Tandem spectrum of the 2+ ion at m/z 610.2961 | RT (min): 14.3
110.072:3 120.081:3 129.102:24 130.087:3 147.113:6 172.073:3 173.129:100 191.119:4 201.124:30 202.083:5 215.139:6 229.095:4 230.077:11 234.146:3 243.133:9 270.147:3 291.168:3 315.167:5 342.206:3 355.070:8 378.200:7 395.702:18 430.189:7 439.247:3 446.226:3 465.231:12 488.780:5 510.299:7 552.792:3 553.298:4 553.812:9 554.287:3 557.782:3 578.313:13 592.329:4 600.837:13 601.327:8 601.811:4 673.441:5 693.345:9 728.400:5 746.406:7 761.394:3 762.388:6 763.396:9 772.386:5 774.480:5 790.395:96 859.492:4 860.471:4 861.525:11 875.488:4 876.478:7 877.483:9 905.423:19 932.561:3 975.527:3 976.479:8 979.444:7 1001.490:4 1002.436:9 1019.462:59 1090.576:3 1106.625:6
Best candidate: SINDPDLSSGSK
Match probability: 99%
Modified residues: none
Molecular formula: C49H82N14O22
Calculated monoisotopic mass: 1218.5728 Da
Mass error: +4.0 ppm
Cleavages seen: 10 of 11
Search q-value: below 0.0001
Taxon: Cellulophaga lytica
Observed mass: 1218.578 Da
Residues whose order the peaks leave open: S1-I2
Fragment assignments: 147.113 y(1)+, 234.146 y(2)+, 291.168 y(3)+, 378.200 y(4)+, 465.231 y(5)+, 578.313 y(6)+, 693.345 y(7)+, 790.395 y(8)+, 395.702 y(8)++, 905.423 y(9)+, 1019.462 y(10)+, 201.124 b(2)+, 315.167 b(3)+, 430.189 b(4)+, 129.102 y(1)-H2O+, 130.087 y(1)-NH3+, 772.386 y(8)-H2O+, 1002.436 y(10)-NH3+, 173.129 a(2)+, 202.083 int(ND-CO), 230.077 int(ND)

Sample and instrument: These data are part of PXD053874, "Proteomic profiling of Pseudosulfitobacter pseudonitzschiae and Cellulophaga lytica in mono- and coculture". The study's record names Cellulophaga lytica and Pseudosulfitobacter pseudonitzschiae. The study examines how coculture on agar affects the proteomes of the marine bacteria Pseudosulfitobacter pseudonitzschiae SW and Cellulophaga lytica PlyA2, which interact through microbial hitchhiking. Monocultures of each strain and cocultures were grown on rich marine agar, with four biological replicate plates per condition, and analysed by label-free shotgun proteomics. Experimental condition: material: cells from agar colonies; medium: RMAR agar (1.2% agar). Digestion: trypsin. The instrument in this experiment was Orbitrap Exploris 480; ions were fragmented by HCD.